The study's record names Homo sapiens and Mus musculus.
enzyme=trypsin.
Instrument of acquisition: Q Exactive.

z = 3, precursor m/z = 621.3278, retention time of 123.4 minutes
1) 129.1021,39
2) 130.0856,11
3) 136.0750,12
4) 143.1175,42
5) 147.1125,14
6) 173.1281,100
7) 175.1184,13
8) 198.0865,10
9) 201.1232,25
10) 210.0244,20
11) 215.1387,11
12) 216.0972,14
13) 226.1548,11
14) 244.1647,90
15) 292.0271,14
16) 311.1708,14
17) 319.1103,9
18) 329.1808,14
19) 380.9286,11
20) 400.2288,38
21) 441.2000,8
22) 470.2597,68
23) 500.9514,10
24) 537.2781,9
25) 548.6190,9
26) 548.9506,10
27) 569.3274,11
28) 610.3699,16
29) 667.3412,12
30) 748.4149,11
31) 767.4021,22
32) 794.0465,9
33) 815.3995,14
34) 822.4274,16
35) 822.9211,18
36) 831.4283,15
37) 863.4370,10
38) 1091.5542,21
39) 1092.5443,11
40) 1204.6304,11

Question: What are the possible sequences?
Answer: TVQSLEIDLDSMRNLK (very strong, 99%)

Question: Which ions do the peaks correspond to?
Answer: 129.1021 y1-H2O, 130.0856 y1-NH3, 147.1125 y1, 173.1281 a2, 201.1232 b2, 311.1708 b3-H2O, 329.1808 b3, 537.2781 y9-H2O++, 667.3412 y11++, 748.4149 y6, 767.4021 y13++, 822.4274 y14-H2O++, 822.9211 y14-NH3++, 831.4283 y14++, 863.4370 y7, 1091.5542 y9, 1204.6304 y10

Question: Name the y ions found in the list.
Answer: y1, y6, y7, y9, y10, y11, y13 and y14.

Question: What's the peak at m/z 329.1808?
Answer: m/z 329.1808: b3, the first 3 residues (TVQ), charge 1+.

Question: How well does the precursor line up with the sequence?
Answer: The theoretical m/z is 621.3278, which gives an error of 0.0 ppm.